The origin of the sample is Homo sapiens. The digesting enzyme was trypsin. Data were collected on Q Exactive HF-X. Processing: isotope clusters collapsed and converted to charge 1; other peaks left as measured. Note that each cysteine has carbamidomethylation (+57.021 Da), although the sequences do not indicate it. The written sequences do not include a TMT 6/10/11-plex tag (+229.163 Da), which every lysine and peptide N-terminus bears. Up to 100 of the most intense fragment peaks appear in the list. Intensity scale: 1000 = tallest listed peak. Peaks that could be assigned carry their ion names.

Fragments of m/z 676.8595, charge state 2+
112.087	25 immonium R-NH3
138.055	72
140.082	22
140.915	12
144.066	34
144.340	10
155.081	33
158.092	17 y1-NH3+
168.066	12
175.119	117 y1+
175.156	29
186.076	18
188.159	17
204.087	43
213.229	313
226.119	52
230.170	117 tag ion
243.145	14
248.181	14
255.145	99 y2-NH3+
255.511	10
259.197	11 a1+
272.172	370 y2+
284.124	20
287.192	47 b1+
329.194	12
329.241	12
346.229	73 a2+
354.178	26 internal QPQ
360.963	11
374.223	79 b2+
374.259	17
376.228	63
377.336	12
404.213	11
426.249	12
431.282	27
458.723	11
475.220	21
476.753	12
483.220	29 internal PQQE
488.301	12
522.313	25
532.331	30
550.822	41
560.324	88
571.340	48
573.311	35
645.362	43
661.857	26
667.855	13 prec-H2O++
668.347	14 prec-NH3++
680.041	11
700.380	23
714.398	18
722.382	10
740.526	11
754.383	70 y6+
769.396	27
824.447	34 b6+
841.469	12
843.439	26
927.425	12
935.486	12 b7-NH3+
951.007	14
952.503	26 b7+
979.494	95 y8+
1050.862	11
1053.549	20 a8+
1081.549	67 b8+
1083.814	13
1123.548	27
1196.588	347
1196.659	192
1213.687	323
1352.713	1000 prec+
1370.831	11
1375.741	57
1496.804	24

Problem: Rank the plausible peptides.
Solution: GSPQPQQEPR, probability 99%

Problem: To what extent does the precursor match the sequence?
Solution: Against the calculated m/z of 676.8596, the error is -0.2 ppm.